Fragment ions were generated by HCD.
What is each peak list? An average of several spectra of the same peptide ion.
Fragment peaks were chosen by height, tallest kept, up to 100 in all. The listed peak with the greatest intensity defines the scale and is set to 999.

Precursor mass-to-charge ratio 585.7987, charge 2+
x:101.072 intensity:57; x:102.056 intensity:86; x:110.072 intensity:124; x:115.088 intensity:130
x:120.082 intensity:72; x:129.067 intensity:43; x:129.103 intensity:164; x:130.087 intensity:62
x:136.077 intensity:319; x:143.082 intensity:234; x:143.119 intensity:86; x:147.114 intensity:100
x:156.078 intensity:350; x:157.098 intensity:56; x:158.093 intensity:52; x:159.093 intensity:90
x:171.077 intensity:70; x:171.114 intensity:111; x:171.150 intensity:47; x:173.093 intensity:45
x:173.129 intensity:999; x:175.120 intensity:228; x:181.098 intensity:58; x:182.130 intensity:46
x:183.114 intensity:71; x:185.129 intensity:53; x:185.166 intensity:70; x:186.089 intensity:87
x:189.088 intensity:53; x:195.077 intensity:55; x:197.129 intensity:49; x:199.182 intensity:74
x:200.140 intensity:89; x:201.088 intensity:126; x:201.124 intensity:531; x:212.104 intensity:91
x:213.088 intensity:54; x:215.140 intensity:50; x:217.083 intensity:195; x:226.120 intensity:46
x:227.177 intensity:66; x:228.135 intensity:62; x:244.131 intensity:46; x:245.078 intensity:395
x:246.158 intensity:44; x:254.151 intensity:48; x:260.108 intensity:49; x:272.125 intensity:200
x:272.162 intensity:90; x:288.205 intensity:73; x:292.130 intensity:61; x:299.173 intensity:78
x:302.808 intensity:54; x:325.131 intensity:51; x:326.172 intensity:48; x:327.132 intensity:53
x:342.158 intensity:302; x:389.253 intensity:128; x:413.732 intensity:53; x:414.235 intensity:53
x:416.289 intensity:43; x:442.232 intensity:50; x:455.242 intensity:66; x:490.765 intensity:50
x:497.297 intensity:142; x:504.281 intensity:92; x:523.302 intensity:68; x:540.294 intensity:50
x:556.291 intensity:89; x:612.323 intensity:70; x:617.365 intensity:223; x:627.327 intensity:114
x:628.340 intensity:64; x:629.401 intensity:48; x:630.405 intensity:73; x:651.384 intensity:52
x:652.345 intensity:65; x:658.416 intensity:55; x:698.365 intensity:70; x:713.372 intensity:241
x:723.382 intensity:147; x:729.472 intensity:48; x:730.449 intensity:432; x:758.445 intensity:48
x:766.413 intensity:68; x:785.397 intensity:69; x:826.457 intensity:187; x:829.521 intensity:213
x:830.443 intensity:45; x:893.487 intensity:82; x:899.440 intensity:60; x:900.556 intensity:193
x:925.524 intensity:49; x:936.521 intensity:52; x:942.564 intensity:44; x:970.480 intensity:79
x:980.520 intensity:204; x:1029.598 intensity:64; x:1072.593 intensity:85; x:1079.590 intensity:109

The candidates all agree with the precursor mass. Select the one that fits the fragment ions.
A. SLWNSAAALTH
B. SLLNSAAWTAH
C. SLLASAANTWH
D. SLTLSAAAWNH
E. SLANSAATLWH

E, which is SLANSAATLWH. Looking at matched b and y ions, we get 3 for A, 3 for B, 4 for C, 3 for D and 11 for E.

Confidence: almost certain, 99%
Peak identities:
imm(H)	110.072
y1+	156.078
imm(W)	159.093
a2+	173.129
b2-H2O+	183.114
b2+	201.124
internal AAT-H2O	226.120
internal AAT	244.131
b3-H2O+	254.151
b3+	272.162
internal LAN	299.173
y2+	342.158
y3+	455.242
y4+	556.291
y5+	627.327
y5+ isotope	628.340
y6+	698.365
y7+	785.397
y8+	899.440
y9+	970.480